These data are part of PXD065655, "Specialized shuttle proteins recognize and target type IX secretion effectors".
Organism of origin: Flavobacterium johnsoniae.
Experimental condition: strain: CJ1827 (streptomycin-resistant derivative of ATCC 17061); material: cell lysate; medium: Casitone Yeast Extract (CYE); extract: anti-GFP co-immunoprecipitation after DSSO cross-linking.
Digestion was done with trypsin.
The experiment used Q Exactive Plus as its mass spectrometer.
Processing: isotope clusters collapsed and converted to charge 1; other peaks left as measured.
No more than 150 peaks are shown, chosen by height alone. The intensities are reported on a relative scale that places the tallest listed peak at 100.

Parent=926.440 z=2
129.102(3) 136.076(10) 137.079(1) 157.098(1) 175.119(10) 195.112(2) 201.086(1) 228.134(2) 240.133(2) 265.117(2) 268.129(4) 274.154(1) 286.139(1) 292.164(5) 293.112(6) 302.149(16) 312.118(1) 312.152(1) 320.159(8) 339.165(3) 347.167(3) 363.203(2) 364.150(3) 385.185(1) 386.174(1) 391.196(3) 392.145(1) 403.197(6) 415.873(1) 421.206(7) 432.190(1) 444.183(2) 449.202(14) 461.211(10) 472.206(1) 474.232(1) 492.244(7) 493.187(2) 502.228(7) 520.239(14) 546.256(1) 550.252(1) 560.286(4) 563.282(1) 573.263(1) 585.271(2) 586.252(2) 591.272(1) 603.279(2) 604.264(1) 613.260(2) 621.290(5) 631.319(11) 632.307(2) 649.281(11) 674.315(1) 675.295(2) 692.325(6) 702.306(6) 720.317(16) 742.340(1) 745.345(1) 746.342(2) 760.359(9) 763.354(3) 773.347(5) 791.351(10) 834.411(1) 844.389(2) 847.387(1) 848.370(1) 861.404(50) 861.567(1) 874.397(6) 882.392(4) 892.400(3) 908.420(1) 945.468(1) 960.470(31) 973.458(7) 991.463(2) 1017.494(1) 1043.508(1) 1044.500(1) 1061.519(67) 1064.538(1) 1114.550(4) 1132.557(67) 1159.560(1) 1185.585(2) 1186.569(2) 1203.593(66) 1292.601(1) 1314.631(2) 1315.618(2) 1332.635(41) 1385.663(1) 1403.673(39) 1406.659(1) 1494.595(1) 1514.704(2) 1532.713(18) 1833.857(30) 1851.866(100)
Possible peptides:
1. K(fo)YEAEAATVTEAVNGDR [highly likely]
Modified residues: formylation on K1; Theoretical neutral mass: 1850.8646 Da; Share of listed intensity explained: 87%; Cleavages seen: 14 of 16; Neutral mass: 1850.865 Da; Residues whose order the peaks leave open: K1-Y2, G15-D16
Matched peaks: 129.102 -> a1; 136.076 -> imm Y; 137.079 -> imm Y isotope; 175.119 -> y1; 201.086 -> int EA; 265.117 -> int YE-CO; 292.164 -> a2; 293.112 -> int YE; 302.149 -> b2-H2O; 320.159 -> b2; 347.167 -> y3; 364.150 -> int YEA; 421.206 -> a3; 444.183 -> y4-NH3; 449.202 -> b3; 461.211 -> y4; 492.244 -> a4; 502.228 -> b4-H2O; 520.239 -> b4; 621.290 -> a5; 631.319 -> y6; 649.281 -> b5; 692.325 -> a6; 702.306 -> b6-H2O; 720.317 -> b6; 742.340 -> y7-H2O; 760.359 -> y7; 773.347 -> b7-H2O; 791.351 -> b7; 861.404 -> y8; 874.397 -> b8-H2O; 892.400 -> b8; 960.470 -> y9; 973.458 -> b9-H2O; 991.463 -> b9; 1043.508 -> y10-H2O; 1061.519 -> y10; 1114.550 -> y11-H2O; 1132.557 -> y11; 1185.585 -> y12-H2O; 1186.569 -> y12-NH3; 1203.593 -> y12; 1292.601 -> b12; 1314.631 -> y13-H2O; 1315.618 -> y13-NH3; 1332.635 -> y13; 1385.663 -> y14-H2O; 1403.673 -> y14; 1514.704 -> y15-H2O; 1532.713 -> y15; 1851.866 -> precursor